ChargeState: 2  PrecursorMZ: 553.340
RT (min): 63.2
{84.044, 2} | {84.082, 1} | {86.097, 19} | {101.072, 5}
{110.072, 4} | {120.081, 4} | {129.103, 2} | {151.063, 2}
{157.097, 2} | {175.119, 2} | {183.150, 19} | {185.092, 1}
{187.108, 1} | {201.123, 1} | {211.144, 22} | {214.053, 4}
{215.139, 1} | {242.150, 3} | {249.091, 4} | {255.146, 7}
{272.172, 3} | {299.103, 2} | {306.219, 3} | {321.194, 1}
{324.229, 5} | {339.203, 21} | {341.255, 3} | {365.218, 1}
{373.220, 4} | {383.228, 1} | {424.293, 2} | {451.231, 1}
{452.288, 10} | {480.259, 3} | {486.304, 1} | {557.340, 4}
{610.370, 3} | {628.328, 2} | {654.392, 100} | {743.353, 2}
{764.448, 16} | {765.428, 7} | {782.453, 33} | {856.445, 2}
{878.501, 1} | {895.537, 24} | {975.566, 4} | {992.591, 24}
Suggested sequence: LPIQPALTPR
Certainty: confident, 99%
Also possible: none found
Monoisotopic mass: 1104.6655 Da
From protein: AP2-associated protein kinase 1 (AAK1, Q2M2I8)
Species: Homo sapiens
Residues the ladder does not order: none
Ions assigned: 175.119 [y1]; 272.172 [y2]; 373.220 [y3]; 486.304 [y4]; 557.340 [y5]; 654.392 [y6]; 782.453 [y7]; 895.537 [y8]; 992.591 [y9]; 211.144 [b2]; 324.229 [b3]; 452.288 [b4]; 255.146 [y2-17]; 764.448 [y7-18]; 765.428 [y7-17]; 975.566 [y9-17]; 306.219 [b3-18]; 183.150 [a2]; 424.293 [a4]; 215.139 [int(LT)]; 242.150 [int(IQ)]; 339.203 [int(PIQ)]; 383.228 [int(PALT)]; 84.044 [imm(Q-17)]; 86.097 [imm(L/I)]; 101.072 [imm(Q)]

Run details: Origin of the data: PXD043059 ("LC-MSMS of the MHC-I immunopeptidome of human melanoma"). The sample material stems from Homo sapiens. Sample conditions: extract: MHC class I immunoprecipitated peptides. The peptides were analyzed without enzymatic digestion. Measured on orbitrap.